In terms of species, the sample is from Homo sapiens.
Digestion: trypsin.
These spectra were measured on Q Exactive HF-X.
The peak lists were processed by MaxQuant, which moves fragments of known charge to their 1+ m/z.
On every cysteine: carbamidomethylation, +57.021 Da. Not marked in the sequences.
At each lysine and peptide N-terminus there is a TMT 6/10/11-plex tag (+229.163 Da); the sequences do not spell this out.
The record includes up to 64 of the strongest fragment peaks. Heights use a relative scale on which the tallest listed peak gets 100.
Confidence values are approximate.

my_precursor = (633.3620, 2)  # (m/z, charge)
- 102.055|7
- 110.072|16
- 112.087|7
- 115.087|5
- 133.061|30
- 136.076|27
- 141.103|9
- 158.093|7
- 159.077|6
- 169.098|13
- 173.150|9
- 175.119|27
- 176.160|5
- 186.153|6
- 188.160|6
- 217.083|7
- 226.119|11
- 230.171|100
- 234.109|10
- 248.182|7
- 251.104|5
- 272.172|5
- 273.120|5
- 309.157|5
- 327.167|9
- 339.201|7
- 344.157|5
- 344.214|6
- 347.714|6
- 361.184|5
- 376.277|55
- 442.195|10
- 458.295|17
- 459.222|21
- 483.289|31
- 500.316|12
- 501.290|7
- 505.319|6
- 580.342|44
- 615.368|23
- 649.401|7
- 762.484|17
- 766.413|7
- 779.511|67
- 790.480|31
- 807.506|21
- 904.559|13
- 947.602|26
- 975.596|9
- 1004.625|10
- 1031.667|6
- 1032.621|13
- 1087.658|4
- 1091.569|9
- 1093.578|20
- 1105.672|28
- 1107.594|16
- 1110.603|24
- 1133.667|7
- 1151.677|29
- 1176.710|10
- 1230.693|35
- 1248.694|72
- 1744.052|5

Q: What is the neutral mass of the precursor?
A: Subtract 1.00728 from the m/z and multiply the result by 2: 1264.709 Da.

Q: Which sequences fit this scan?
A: NRPPLPAGTN
Confidence in the match: 99%

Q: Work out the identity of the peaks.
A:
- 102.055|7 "none"
- 110.072|16 "none"
- 112.087|7 "immonium R-NH3"
- 115.087|5 "none"
- 133.061|30 "y1"
- 136.076|27 "none"
- 141.103|9 "none"
- 158.093|7 "none"
- 159.077|6 "none"
- 169.098|13 "none"
- 173.150|9 "none"
- 175.119|27 "none"
- 176.160|5 "none"
- 186.153|6 "none"
- 188.160|6 "none"
- 217.083|7 "y2-NH3"
- 226.119|11 "int PAG"
- 230.171|100 "cleaved tag"
- 234.109|10 "y2"
- 248.182|7 "none"
- 251.104|5 "none"
- 272.172|5 "none"
- 273.120|5 "y3-H2O"
- 309.157|5 "none"
- 327.167|9 "int PAGT"
- 339.201|7 "int LPAG"
- 344.157|5 "y4-H2O"
- 344.214|6 "b1"
- 347.714|6 "none"
- 361.184|5 "none"
- 376.277|55 "none"
- 442.195|10 "y5-NH3"
- 458.295|17 "none"
- 459.222|21 "y5"
- 483.289|31 "b2-NH3"
- 500.316|12 "b2"
- 501.290|7 "none"
- 505.319|6 "none"
- 580.342|44 "b3-NH3"
- 615.368|23 "none"
- 649.401|7 "none"
- 762.484|17 "none"
- 766.413|7 "y8"
- 779.511|67 "a5"
- 790.480|31 "b5-NH3"
- 807.506|21 "b5"
- 904.559|13 "b6"
- 947.602|26 "a7"
- 975.596|9 "b7"
- 1004.625|10 "a8"
- 1031.667|6 "none"
- 1032.621|13 "b8"
- 1087.658|4 "none"
- 1091.569|9 "none"
- 1093.578|20 "none"
- 1105.672|28 "a9"
- 1107.594|16 "none"
- 1110.603|24 "none"
- 1133.667|7 "b9"
- 1151.677|29 "none"
- 1176.710|10 "none"
- 1230.693|35 "none"
- 1248.694|72 "none"
- 1744.052|5 "none"

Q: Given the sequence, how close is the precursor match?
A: The mass error is +0.3 ppm, as the calculated m/z is 633.3618.

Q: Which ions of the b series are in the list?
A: b1, b2, b5, b6, b7, b8 and b9.

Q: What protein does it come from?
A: Lamina-associated polypeptide 2, isoform alpha (TMPO, P42166), residues 49 to 58.

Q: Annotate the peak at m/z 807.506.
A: At m/z 807.506 the ion is b5, which denotes the first 5 residues (NRPPL), charge 1+.